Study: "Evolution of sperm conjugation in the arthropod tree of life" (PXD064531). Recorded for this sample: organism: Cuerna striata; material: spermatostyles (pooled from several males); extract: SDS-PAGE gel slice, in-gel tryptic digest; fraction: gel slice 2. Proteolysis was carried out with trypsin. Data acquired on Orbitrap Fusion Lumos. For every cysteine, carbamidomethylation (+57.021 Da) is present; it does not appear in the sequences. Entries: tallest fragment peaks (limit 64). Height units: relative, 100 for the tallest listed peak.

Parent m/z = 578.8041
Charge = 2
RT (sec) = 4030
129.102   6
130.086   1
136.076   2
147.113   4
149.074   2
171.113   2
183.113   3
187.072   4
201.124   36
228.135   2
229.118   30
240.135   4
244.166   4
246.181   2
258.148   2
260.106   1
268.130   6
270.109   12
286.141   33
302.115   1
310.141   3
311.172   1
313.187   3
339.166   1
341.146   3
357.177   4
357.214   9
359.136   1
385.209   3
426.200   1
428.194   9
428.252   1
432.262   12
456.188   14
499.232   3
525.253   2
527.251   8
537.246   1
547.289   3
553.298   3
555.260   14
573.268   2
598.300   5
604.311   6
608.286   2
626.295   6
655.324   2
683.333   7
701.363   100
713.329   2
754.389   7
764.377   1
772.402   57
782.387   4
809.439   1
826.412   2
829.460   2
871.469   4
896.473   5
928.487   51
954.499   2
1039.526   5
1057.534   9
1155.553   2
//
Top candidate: VEGVAPGDWVK (0.99)
Mods: none
Elemental formula: C53H81N13O16
Share of listed intensity explained: 83%
Bond coverage: 10 of 10
Neutral mass: 1155.594 Da
Order not fixed by the main ion series: none
Assignments:
129.10	y1-H2O
130.09	y1-NH3
147.11	y1
171.11	int. VA
187.07	int. EG
201.12	a2
228.14	int. GVA
229.12	b2
246.18	y2
258.15	a3
268.13	b3-H2O
270.11	int. PGD
286.14	b3
302.12	int. DW
341.15	int. APGD
357.18	int. EGVA
357.21	a4
359.14	int. GDW
385.21	b4
432.26	y3
456.19	int. PGDW
547.29	y4
553.30	b6
555.26	int. PGDWV
604.31	y5
701.36	y6
754.39	y7-H2O
772.40	y7
871.47	y8
928.49	y9
1039.53	y10-H2O
1057.53	y10